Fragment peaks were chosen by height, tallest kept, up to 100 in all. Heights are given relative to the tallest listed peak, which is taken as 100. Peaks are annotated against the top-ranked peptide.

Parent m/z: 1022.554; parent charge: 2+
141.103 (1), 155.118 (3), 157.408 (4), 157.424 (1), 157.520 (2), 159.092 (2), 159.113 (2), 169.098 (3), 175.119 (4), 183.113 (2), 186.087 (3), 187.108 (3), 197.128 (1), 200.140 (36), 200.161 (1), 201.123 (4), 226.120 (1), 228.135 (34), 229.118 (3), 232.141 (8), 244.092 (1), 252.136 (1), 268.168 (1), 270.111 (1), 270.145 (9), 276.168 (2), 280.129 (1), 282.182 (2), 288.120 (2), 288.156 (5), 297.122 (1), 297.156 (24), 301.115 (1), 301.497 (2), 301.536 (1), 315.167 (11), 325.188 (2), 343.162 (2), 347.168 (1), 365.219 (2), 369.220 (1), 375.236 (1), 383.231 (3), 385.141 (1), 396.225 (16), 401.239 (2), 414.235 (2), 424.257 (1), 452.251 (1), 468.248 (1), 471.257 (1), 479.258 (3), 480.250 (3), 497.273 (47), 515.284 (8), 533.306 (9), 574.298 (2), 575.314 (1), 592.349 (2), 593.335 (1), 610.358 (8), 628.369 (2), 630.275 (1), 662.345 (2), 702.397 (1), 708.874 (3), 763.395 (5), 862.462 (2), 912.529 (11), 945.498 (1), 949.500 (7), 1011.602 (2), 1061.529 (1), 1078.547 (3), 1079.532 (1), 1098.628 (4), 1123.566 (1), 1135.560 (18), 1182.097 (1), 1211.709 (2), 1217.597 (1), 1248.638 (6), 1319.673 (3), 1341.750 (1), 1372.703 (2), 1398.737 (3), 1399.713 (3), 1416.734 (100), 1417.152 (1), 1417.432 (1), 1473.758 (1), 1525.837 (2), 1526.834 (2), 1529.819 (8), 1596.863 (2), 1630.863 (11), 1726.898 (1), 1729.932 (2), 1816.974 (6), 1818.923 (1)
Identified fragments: 175.119 = y1+ +R | 276.168 = y2+ +T | 375.236 = y3+ +V | 533.306 = y5+ +GT | 662.345 = y6+ +E | 763.395 = y7+ +T | 862.462 = y8+ +V | 949.500 = y9+ +S | 1078.547 = y10+ +E | 1135.560 = y11+ +G | 1248.638 = y12+ +L | 1319.673 = y13+ +A | 1416.734 = y14+ +P | 708.874 = y14++ | 1529.819 = y15+ +L | 1630.863 = y16+ +T | 1729.932 = y17+ +V | 1816.974 = y18+ +S | 228.135 = b2+ +[+57.0215]-AV | 315.167 = b3+ +S | 414.235 = b4+ +V | 515.284 = b5+ +T | 628.369 = b6+ +L | 1398.737 = y14-H2O+ | 1399.713 = y14-NH3+ | 297.156 = b3-H2O+ | 396.225 = b4-H2O+ | 497.273 = b5-H2O+ | 610.358 = b6-H2O+ | 200.140 = a2+ | 141.103 = int PA-CO | 159.113 = int VS-CO | 169.098 = int PA | 183.113 = int VT-H2O | 187.108 = int VS | 201.123 = int VT | 270.111 = int TEG-H2O | 270.145 = int SVT-H2O | 282.182 = int LPA | 288.120 = int TEG | 288.156 = int SVT | 383.231 = int TLPA | 401.239 = int SVTL | 468.248 = int PALGE
Peptide candidates:
1) [+57.0215]-AVSVTLPALGESVTEGTVTR, 0.75

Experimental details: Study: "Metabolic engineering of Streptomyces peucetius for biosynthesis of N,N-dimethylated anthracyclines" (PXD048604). Derived from Streptomyces peucetius subsp. caesius. Enzyme used for proteolysis: trypsin. Fragmentation by HCD; spectra measured on Q Exactive HF.